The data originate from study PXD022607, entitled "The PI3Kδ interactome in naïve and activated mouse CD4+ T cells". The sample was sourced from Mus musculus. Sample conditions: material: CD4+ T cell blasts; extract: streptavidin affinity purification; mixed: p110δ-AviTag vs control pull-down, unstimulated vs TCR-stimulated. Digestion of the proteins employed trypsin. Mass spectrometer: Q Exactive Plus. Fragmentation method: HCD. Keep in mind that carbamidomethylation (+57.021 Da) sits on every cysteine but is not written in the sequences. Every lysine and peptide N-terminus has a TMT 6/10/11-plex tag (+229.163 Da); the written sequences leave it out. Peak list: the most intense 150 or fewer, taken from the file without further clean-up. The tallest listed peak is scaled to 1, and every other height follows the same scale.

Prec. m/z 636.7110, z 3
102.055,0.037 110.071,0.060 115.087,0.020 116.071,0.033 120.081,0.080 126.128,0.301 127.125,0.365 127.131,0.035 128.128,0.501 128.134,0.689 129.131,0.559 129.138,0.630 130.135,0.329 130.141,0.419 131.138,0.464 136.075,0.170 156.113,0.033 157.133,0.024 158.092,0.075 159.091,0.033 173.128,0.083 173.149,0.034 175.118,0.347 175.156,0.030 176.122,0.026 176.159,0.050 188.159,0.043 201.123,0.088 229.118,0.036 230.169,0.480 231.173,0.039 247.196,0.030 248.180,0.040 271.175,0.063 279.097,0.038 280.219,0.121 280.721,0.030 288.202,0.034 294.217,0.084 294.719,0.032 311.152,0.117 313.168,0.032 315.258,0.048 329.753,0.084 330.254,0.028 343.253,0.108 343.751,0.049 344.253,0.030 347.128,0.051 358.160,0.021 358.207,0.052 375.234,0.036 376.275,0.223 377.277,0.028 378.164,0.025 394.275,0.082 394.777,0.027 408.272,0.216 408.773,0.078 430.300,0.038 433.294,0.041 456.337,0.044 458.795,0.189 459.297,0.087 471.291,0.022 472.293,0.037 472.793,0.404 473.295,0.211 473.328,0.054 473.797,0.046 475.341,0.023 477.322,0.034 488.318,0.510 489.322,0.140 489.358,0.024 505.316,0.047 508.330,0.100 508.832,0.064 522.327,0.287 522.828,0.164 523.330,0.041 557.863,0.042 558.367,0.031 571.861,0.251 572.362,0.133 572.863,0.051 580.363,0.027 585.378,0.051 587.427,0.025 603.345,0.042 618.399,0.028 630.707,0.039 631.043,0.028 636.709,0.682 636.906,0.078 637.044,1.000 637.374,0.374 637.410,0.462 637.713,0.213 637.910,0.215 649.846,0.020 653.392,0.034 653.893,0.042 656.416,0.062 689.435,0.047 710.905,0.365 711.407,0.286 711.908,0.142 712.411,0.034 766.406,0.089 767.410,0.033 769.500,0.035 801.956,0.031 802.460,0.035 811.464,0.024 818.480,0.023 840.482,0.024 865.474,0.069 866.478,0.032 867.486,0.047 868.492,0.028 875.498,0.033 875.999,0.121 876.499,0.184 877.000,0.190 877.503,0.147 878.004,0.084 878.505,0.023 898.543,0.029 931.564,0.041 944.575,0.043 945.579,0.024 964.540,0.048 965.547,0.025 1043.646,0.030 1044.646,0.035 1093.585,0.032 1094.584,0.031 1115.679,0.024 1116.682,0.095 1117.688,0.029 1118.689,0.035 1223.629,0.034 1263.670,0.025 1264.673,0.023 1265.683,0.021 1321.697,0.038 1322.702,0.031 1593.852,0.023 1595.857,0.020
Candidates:
- KVEEVVYDLSIR	99%
PTMs: only the fixed ones
Elemental formula: C81[13C]8H148N18[15N]2O25
Monoisotopic mass: 1907.1134 Da
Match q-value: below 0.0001
Protein match: Translin (Tsn, Q62348)
Location: 204-215
Precursor neutral mass: 1907.111 Da
Order not fixed by the main ion series: none
Assignments: precursor 3+ iso1 (637.044); reporter ion (128.134); precursor 3+ (636.709); reporter ion (129.138); reporter ion (129.131); y(4) (488.318); reporter ion (128.128); whole tag (230.169); reporter ion (131.138); reporter ion (130.141); b(4) 2+ (472.793); precursor 3+ iso2 (637.374); reporter ion (127.125); b(8) 2+ (710.905); y(1) (175.118); reporter ion (130.135); reporter ion (126.128); b(5) 2+ (522.327); b(8) 2+ iso1 (711.407); b(6) 2+ (571.861); b(3) 2+ (408.272); precursor 3+ iso3 (637.713); b(4) 2+ iso1 (473.295); imm(Y) (136.075); b(5) 2+ iso1 (522.828); b(8) 2+ iso2 (711.908); y(4) iso1 (489.322); b(6) 2+ iso1 (572.362); y(6) (766.406); internal-LS (201.123); b(1) 2+ (294.217); internal-LS-CO (173.128); b(3) 2+ iso1 (408.773); y(1)-NH3 (158.092); y(7) (865.474); y(2)-NH3 (271.175); y(3)-NH3 (358.207); b(6) 2+ iso2 (572.863); b(2) 2+ (343.751); y(8) (964.540); b(4) 2+ iso2 (473.797); b(4) (944.575); y(5) (603.345); b(7) 2+ iso1 (653.893); b(5) 2+ iso2 (523.330); precursor-H2O 3+ (630.707); whole tag iso1 (231.173); internal-YD (279.097); y(11) (1321.697); imm(E) (102.055); internal-VE (229.118); y(3) (375.234); b(5) iso1 (1044.646); reporter ion (127.131); b(10)-H2O 2+ iso1 (802.460); b(7) 2+ (653.392); y(2) (288.202); b(8) 2+ iso3 (712.411); y(6) iso1 (767.410); b(1) 2+ iso1 (294.719); y(7) iso1 (866.478); y(9) (1093.585); b(10)-H2O 2+ (801.956); y(9) iso1 (1094.584); y(11) iso1 (1322.702); b(2) 2+ iso1 (344.253); b(5) (1043.646); precursor-H2O 3+ iso1 (631.043); y(1) iso1 (176.122); b(1) (587.427); y(8) iso1 (965.547); internal-VYD (378.164); b(4) iso1 (945.579); y(4)-NH3 (471.291); internal-VEE (358.160)